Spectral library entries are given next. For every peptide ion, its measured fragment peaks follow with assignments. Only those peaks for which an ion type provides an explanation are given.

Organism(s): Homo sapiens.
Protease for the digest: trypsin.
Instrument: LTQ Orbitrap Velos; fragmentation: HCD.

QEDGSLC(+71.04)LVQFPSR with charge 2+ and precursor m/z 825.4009
m_z = 359.203 | intensity = 100 | ann = y3
m_z = 1020.525 | intensity = 89 | ann = y8
m_z = 846.481 | intensity = 87 | ann = y7
m_z = 733.397 | intensity = 84 | ann = y6
m_z = 634.328 | intensity = 81 | ann = y5
m_z = 1392.689 | intensity = 81 | ann = y12
m_z = 506.271 | intensity = 72 | ann = y4
m_z = 816.394 | intensity = 49 | ann = prec-H2O²⁺
m_z = 241.081 | intensity = 49 | ann = b2-NH3
m_z = 1277.665 | intensity = 42 | ann = y11
m_z = 230.113 | intensity = 41 | ann = a2
m_z = 342.175 | intensity = 40 | ann = y3-NH3
m_z = 500.161 | intensity = 33 | ann = b5-NH3
m_z = 356.107 | intensity = 30 | ann = b3-NH3
m_z = 175.118 | intensity = 27 | ann = y1
m_z = 240.097 | intensity = 24 | ann = b2-H2O
m_z = 355.124 | intensity = 24 | ann = b3-H2O
m_z = 413.129 | intensity = 23 | ann = b4-NH3
m_z = 101.071 | intensity = 21 | ann = a1
m_z = 242.076 | intensity = 21 | ann = DGS-H2O internal
m_z = 258.107 | intensity = 21 | ann = b2
m_z = 1220.642 | intensity = 19 | ann = y10
m_z = 288.137 | intensity = 17 | ann = LC(+71.04) internal
m_z = 617.305 | intensity = 16 | ann = y5-NH3
m_z = 260.142 | intensity = 15 | ann = LC(+71.04)-CO internal
m_z = 489.244 | intensity = 15 | ann = y4-NH3
m_z = 1521.737 | intensity = 13 | ann = y13
m_z = 499.175 | intensity = 12 | ann = b5-H2O
m_z = 260.087 | intensity = 11 | ann = DGS internal
m_z = 412.146 | intensity = 9 | ann = b4-H2O
m_z = 387.203 | intensity = 9 | ann = C(+71.04)LV internal
m_z = 262.150 | intensity = 9 | ann = y2
m_z = 228.133 | intensity = 8 | ann = VQ internal
m_z = 515.260 | intensity = 7 | ann = C(+71.04)LVQ internal
m_z = 612.256 | intensity = 7 | ann = b6-H2O
m_z = 616.320 | intensity = 6 | ann = y5-H2O
m_z = 173.056 | intensity = 6 | ann = DG internal
m_z = 517.189 | intensity = 6 | ann = b5
m_z = 613.243 | intensity = 5 | ann = b6-NH3
Posterior probability: 0.90